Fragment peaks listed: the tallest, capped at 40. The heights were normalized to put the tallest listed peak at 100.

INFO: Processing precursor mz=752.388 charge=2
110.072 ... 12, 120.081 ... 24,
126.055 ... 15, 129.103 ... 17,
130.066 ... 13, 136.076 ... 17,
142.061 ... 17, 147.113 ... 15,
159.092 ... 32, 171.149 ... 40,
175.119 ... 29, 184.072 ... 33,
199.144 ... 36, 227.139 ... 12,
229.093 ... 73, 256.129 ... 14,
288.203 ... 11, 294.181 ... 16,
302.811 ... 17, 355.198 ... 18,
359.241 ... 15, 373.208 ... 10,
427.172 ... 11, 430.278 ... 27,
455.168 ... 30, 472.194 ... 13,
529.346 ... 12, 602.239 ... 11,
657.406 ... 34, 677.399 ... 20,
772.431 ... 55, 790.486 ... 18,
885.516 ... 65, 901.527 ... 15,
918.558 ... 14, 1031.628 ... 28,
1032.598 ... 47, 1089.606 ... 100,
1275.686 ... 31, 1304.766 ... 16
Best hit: (cam)-GNWGFLDQVAALR
Confidence in the match: 0.60
Could also be: none of these (prob. 0.40)
Assignments: 120.081 -> imm. F | 159.092 -> imm. W | 175.119 -> y(1) | 229.093 -> b(2) | 288.203 -> y(2) | 359.241 -> y(3) | 430.278 -> y(4) | 455.168 -> b(4)-NH3 | 472.194 -> b(4) | 529.346 -> y(5) | 602.239 -> b(5)-NH3 | 657.406 -> y(6) | 772.431 -> y(7) | 885.516 -> y(8) | 1089.606 -> y(10) | 1275.686 -> y(11)

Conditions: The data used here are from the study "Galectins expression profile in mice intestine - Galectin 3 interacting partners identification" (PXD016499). Sample origin: Mus musculus. The study asks whether glycolipid- and galectin-driven (GL-Lect) endocytosis operates in mouse intestinal enterocytes. Galectins in jejunum enterocyte lysates were enriched with lactose beads and identified by MS. His-tagged galectin-3 bound to jejunum (versus PBS alone) was pulled down with Ni-NTA to identify its binding partners. Recorded for this sample: strain: C57BL/6; material: jejunum enterocytes. For digestion, trypsin was used. Fragmentation by HCD.